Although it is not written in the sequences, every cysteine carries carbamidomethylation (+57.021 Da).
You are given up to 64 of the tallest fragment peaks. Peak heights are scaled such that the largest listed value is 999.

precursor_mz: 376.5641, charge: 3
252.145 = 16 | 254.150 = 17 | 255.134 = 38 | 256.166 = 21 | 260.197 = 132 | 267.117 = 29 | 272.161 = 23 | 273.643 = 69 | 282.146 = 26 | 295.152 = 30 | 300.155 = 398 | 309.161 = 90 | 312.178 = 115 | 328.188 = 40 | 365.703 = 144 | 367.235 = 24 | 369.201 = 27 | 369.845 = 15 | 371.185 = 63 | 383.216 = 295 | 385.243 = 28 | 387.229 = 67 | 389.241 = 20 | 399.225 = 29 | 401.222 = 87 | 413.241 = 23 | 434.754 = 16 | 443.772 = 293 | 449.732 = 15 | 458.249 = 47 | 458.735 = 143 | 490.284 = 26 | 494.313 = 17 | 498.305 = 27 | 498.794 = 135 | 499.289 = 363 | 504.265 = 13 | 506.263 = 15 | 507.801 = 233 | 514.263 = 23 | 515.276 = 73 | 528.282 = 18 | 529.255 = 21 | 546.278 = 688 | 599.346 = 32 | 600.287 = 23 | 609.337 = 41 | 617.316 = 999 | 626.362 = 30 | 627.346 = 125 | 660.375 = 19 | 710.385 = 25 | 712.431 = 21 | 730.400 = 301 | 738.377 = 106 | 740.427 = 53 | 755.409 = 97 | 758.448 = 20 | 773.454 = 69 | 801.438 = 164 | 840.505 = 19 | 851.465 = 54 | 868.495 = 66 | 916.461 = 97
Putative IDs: {"IQILRDELK": "secure, 99%"}
Precursor mass error: -0.5 ppm
Explained intensity: 24%
Protein match: Adventurous-gliding motility protein Z (aglZ, Q1D823)
Position in protein: 216-224
Stretches of unproven order: L8-K9
Marked peaks: y2 260.197 | y6++ 387.229 | y3 389.241 | b7++ 434.754 | y7++ 443.772 | int(ILRD) 498.305 | y8-H2O++ 498.794 | y8-NH3++ 499.289 | y4 504.265 | y8++ 507.801 | int(LRDE) 514.263 | y5 660.375 | y6 773.454 | b7-NH3 851.465 | b7 868.495
Further peaks fit a co-eluting peptide: VLDALAYAHR (3+), giving y2 312.178 | b3 328.188 | y3 383.216 | b4 399.225 | y4 546.278 | y5 617.316 | y6 730.400 | y7 801.438 | y8 916.461

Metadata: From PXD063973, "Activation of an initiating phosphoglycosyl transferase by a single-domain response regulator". The origin of the sample is Myxococcus xanthus DK 1622. The sample: strain: DK1622 background; material: cells. Enzymatic digestion was performed using trypsin. Instrument and fragmentation method: Orbitrap Exploris 480, HCD.